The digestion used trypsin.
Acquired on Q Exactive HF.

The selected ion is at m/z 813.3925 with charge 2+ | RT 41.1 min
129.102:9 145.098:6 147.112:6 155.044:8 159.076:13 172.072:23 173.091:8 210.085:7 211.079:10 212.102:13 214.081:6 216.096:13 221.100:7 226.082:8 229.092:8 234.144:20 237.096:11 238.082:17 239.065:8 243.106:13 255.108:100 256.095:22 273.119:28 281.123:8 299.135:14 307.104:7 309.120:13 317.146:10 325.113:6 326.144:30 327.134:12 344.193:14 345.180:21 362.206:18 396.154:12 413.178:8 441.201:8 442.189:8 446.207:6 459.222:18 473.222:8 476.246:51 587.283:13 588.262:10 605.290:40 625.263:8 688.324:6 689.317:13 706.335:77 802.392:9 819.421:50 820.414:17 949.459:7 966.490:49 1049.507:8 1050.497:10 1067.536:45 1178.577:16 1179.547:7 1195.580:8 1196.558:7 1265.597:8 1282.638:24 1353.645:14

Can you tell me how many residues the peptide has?
15 residues long.

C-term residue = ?
Residue: lysine (K).

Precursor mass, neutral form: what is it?
That works out to 1624.770 Da: (m/z − 1.00728) × 2.

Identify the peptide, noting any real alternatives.
NGTASQTFLTENQSK (confidence 0.99)

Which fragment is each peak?
147.112 y1; 234.144 y2; 362.206 y3; 476.246 y4; 605.290 y5; 706.335 y6; 819.421 y7; 966.490 y8; 1067.536 y9; 1195.580 y10; 1282.638 y11; 172.072 b2; 273.119 b3; 129.102 y1-H2O; 344.193 y3-H2O; 345.180 y3-NH3; 459.222 y4-NH3; 587.283 y5-H2O; 588.262 y5-NH3; 688.324 y6-H2O; 689.317 y6-NH3; 802.392 y7-NH3; 949.459 y8-NH3; 1050.497 y9-NH3; 1178.577 y10-NH3; 1265.597 y11-NH3; 155.044 b2-NH3; 255.108 b3-H2O; 256.095 b3-NH3; 326.144 b4-H2O; 327.134 b4-NH3; 413.178 b5-H2O; 145.098 TA-CO internal; 159.076 GT internal; 173.091 TA internal; 216.096 SQ internal; 243.106 NQ internal; 299.135 SQT-H2O internal; 317.146 SQT internal

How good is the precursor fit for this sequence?
Taking 813.3919 as the calculated m/z, the error equals +0.7 ppm.

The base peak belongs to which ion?
You are looking at b3-H2O at m/z 255.108, which corresponds to the first 3 residues (NGT), charge 1+ after loss of water.